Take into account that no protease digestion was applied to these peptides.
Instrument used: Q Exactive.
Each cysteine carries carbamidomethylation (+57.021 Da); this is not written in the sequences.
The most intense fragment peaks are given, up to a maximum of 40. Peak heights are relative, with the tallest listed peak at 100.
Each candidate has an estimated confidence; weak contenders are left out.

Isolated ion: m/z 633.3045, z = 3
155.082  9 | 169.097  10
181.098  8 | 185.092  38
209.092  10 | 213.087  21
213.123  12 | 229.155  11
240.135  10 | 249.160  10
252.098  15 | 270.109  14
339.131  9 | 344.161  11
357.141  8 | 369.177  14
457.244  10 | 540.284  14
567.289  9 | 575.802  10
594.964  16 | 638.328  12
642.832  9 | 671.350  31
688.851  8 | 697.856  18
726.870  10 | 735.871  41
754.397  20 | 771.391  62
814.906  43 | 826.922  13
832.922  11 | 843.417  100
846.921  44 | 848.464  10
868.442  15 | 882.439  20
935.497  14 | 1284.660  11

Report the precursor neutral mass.
1896.892 Da. Working: subtract the proton mass 1.00728 from the m/z, then multiply by 3.

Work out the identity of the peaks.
{"int PG": 155.082, "a2": 185.092, "b2": 213.087, "b3-H2O": 252.098, "b3": 270.109, "b4-H2O": 339.131, "b4": 357.141, "y5": 567.289, "y17+++": 594.964, "y6": 638.328, "y12++": 671.350, "y13-H2O++": 726.870, "y13++": 735.871, "y14++": 771.391, "y15++": 814.906, "y16++": 843.417, "y8": 848.464, "y9": 935.497}

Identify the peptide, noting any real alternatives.
DPGSAESYRSPLAARYAS
Confidence: 99%
Other contenders: none in contention